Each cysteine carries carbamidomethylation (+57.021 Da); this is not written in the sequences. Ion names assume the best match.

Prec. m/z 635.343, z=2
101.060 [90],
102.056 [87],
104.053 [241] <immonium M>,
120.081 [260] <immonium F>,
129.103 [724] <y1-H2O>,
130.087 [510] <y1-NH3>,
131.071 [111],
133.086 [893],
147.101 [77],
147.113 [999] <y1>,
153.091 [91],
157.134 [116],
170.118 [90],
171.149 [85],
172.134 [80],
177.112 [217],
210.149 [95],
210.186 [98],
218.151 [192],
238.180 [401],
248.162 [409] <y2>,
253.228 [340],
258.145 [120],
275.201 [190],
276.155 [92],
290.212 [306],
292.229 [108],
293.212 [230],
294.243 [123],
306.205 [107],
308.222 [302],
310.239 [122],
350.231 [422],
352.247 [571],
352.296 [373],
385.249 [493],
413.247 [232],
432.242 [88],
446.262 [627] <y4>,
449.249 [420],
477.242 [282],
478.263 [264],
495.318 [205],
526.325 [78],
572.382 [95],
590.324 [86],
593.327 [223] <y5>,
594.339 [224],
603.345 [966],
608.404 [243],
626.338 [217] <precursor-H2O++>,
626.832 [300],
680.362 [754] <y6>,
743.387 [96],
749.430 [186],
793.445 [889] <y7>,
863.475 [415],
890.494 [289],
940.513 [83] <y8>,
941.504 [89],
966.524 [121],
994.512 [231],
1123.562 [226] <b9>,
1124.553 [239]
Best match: (+42.01)-RMFLSFPTTK
Estimated probability: 90%
Calculated monoisotopic mass: 1268.6587 Da
Observed mass: 1268.671 Da

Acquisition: Taxon: Homo sapiens. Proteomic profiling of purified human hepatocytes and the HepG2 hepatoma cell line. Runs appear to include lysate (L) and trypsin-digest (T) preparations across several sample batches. Ion dissociation was performed by HCD.